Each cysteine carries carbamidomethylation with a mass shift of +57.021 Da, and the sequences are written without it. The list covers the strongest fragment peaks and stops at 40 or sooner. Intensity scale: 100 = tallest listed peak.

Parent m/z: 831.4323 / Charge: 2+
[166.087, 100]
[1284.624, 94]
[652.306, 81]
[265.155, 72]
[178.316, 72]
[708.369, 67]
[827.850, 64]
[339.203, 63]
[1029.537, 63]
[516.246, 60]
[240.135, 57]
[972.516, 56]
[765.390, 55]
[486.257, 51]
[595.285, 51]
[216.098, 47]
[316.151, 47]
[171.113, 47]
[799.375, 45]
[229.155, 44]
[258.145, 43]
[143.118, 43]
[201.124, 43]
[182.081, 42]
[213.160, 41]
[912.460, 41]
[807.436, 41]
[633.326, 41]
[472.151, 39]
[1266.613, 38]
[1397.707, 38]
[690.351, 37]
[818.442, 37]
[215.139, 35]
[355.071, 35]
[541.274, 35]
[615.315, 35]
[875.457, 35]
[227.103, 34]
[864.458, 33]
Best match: AVSVEFGPGPGTGQLVF
Probability correct: 99%
Precursor error: +2.4 ppm
Explained intensity: 54%
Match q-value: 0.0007
Protein: Multimerin-2 (MMRN2, Q9H8L6)
Position in protein: 873-889
Species: Homo sapiens
Observed mass: 1660.850 Da
Stretches of unproven order: A1-V2, V4-E5, P10-Q14
Peak identities:
143.12: a2
166.09: y1
171.11: b2
213.16: internal LV
216.10: internal GTG
240.14: b3-H2O
258.15: b3
265.16: y2
316.15: internal SVE
339.20: b4-H2O
486.26: b5
615.32: b6-H2O
633.33: b6
690.35: b7
818.44: y8
875.46: y9
972.52: y10
1029.54: y11
1266.61: b14-H2O
1284.62: b14
1397.71: b15

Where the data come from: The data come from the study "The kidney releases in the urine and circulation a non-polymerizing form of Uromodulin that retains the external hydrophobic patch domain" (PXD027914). Organism of origin: Homo sapiens. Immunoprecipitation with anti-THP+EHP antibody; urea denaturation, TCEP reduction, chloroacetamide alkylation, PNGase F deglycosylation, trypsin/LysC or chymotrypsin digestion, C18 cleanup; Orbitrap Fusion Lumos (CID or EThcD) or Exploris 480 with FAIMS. Conditions of this sample: method: Orbitrap Fusion Lumos, chymotrypsin digest, EThcD. Protein cleavage by chymotrypsin. These are HCD spectra.